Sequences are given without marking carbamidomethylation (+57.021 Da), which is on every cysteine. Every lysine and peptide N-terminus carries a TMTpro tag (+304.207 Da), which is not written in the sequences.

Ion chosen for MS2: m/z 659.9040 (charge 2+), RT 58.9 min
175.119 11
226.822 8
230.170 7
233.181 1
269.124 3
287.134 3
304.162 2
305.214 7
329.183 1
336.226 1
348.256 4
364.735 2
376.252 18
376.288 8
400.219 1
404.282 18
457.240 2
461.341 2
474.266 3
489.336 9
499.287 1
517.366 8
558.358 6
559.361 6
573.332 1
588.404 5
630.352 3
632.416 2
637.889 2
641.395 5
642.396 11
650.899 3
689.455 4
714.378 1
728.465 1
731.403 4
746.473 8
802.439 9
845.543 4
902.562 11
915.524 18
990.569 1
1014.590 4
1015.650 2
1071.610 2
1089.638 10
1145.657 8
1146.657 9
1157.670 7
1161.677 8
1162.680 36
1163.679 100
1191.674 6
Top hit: VIATGVGIER
Estimated confidence: 0.90
Other candidates: VLATGVGIER (0.05)
PTMs: only the fixed ones | Theoretical neutral mass: 1317.7941 Da | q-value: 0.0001 | Protein: Uncharacterized protein (Bd3742, Q6MH21) | Measured neutral mass: 1317.793 Da | Residues the ladder does not order: none
Peak labels (best match):
mz,ion
175.119,y1
287.134,y2-NH3
304.162,y2
305.214,tag ion
329.183,internal ATGV
376.288,a1
400.219,y3-NH3
404.282,b1
457.240,y4-NH3
474.266,y4
517.366,b2
573.332,y5
588.404,b3
630.352,y6
650.899,precursor-H2O++
689.455,b4
714.378,y7-NH3
728.465,b5-H2O
731.403,y7
746.473,b5
802.439,y8
845.543,b6
902.562,b7
915.524,y9
1015.650,b8

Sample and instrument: The sample was sourced from Bdellovibrio bacteriovorus HD100. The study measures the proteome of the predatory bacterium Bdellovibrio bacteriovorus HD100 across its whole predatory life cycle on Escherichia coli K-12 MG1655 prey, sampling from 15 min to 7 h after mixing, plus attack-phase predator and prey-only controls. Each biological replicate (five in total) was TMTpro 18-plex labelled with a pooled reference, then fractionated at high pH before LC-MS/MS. Sample details: strain: HD100 and K-12 MG1655; material: cell pellet; genotype: wild type; medium: Ca/HEPES buffer. Protease for the digest: trypsin. Mass spectrometer: Orbitrap Fusion Lumos.